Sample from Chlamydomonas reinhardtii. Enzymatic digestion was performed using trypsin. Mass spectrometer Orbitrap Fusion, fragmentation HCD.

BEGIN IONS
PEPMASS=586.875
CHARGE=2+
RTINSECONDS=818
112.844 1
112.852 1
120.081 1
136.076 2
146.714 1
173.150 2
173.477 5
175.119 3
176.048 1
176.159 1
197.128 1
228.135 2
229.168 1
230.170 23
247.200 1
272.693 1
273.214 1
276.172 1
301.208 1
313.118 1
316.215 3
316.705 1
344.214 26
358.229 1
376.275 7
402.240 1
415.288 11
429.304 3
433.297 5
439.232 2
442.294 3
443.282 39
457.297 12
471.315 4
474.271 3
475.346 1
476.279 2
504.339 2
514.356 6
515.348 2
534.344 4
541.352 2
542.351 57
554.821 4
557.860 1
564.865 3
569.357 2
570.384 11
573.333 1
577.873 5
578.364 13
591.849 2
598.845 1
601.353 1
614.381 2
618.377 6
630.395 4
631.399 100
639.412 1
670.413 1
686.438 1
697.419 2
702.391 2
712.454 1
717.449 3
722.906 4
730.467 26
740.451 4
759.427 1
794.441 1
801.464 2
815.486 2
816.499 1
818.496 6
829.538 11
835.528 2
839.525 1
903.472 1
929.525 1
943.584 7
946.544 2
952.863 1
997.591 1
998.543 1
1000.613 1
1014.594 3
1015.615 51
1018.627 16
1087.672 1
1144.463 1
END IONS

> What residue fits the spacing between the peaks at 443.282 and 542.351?
The difference is 99.069, which corresponds to valine (V), residue mass 99.068.

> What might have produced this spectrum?
(tmt)-NVVPTGK(tmt)
Match confidence: near certain

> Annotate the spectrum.
376.275 [y1]; 433.297 [y2]; 534.344 [y3]; 631.399 [y4]; 730.467 [y5]; 829.538 [y6]; 344.214 [b1]; 443.282 [b2]; 542.351 [b3]; 740.451 [b5]; 712.454 [y5-H2O]; 316.215 [a1]; 415.288 [a2]; 514.356 [a3]; 577.873 [p-H2O^2+]; 578.364 [p-NH3^2+]; 197.128 [int. VP]; 230.170 [whole tag]

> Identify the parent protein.
TROVE domain-containing protein (CHLRE_17g726850v5, A0A2K3CQP7), residues 627 to 633; it is shared, with other genes numbering 2.

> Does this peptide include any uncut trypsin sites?
No.

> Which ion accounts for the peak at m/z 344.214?
The signal at m/z 344.214 corresponds to b1, namely the first residue (N), charge 1+.

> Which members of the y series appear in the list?
y1, y2, y3, y4, y5 and y6.